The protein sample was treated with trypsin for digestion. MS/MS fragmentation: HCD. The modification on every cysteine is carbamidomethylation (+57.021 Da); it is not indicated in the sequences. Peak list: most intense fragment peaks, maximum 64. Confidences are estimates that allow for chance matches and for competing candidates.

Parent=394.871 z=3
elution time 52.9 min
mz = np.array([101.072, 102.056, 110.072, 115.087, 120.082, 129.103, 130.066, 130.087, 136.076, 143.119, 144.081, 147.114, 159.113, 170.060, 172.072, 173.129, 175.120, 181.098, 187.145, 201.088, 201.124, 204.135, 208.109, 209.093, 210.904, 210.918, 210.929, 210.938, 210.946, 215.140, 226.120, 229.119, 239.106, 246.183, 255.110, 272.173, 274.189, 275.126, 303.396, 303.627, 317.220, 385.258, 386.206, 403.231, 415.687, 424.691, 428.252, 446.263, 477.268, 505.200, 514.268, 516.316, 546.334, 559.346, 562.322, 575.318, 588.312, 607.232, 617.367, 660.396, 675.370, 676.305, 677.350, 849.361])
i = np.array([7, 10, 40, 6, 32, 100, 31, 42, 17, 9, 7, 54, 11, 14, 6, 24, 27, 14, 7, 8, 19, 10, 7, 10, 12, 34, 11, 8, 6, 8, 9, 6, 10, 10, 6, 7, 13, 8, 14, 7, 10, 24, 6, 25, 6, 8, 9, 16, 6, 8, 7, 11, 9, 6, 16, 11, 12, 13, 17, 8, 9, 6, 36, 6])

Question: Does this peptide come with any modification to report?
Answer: Negative.

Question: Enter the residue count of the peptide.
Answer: The peptide has 10 residues.

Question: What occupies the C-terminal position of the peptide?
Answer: Residue: lysine (K).

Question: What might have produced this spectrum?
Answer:
- QPCHTLEAVK [high]

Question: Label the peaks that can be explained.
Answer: 101.072 is a1; 102.056 is immonium E; 110.072 is immonium H; 129.103 is y1-H2O; 130.087 is y1-NH3; 147.114 is y1; 159.113 is y3^2; 208.109 is b2-H2O; 209.093 is b2-NH3; 226.120 is b2; 246.183 is y2; 303.627 is b5-H2O^2; 317.220 is y3; 424.691 is b7-H2O^2; 428.252 is y4-H2O; 446.263 is y4; 505.200 is b4-H2O; 559.346 is y5; 607.232 is b5-NH3; 660.396 is y6; 849.361 is b7-NH3

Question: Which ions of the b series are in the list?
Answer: b2.

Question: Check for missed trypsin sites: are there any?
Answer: No missed cleavages.